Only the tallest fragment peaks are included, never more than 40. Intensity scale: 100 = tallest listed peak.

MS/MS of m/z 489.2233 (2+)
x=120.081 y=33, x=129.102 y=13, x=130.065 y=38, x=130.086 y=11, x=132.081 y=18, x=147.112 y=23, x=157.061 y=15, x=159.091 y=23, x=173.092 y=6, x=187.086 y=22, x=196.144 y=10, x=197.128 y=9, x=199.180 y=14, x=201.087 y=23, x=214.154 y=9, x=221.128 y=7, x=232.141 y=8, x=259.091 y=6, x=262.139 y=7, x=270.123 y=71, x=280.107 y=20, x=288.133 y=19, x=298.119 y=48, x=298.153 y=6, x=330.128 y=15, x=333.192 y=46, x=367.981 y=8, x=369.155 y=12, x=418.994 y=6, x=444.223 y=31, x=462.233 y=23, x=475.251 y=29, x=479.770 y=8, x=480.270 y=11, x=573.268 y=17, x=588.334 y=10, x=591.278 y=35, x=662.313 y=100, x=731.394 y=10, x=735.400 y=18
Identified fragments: 129.10: y1-H2O | 130.09: y1-NH3 | 147.11: y1 | 159.09: imm. W | 173.09: int(AE-CO) | 201.09: int(AE) | 259.09: int(EE) | 288.13: a2 | 298.12: b2-H2O | 330.13: int(AEE) | 333.19: y2 | 369.16: b3-H2O | 444.22: y3-H2O | 462.23: y3 | 573.27: y4-H2O | 591.28: y4 | 662.31: y5
Proposed peptides:
1) EWAEEWK (confidence 0.99)
Calculated mass: 976.4290 Da; Matched intensity: 54%; Bonds covered: 5 of 6; Measured neutral mass: 976.432 Da

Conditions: Taxon: Homo sapiens. Digest: trypsin. Tandem mass spectra were obtained by HCD.